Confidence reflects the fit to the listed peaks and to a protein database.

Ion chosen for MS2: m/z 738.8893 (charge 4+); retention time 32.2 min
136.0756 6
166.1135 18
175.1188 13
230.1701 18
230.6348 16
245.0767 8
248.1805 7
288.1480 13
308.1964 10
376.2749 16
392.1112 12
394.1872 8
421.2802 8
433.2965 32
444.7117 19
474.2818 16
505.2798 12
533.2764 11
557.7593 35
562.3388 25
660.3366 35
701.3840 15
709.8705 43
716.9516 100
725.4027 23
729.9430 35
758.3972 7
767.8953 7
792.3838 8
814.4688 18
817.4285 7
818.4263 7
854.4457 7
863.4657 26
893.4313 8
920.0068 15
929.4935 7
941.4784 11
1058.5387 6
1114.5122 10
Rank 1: (tmt)-TSDGK(tmt)PC(cam)DVPPLIPETPDDERR - probable
Modified residues: a TMT 6/10/11-plex tag on the N-terminus, a TMT 6/10/11-plex tag on K5 and carbamidomethylation on C7 | Formula: C120[13C]8H208N32[15N]2O43S | Calculated mass: 2951.5064 Da | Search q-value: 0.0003 | From protein: Acyl-CoA thioesterase (DQK91_03165, A0A6P1ZJ13) | Residues: 117-138 | Protein's organism: Oceanidesulfovibrio marinus | Measured neutral mass: 2951.528 Da
Peaks accounted for: 166.1135 y2++, 175.1188 y1, 230.1701 whole tag, 230.6348 y3++, 245.0767 internal-DE, 288.1480 y4++, 308.1964 internal-PPL, 394.1872 y6++, 421.2802 internal-PPLI, 444.7117 y7++, 474.2818 b5++, 505.2798 a3, 533.2764 b3, 557.7593 y9++, 660.3366 b8++, 709.8705 b9++, 758.3972 b10++, 767.8953 y13++, 817.4285 y14++, 863.4657 b12++, 920.0068 b13++, 1114.5122 y9

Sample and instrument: Derived from Oceanidesulfovibrio marinus. Experimental condition: run type: fraction series; strain: CS1; material: cells. Proteins were cut into peptides with trypsin. Fragmentation: HCD; instrument: Q Exactive Plus.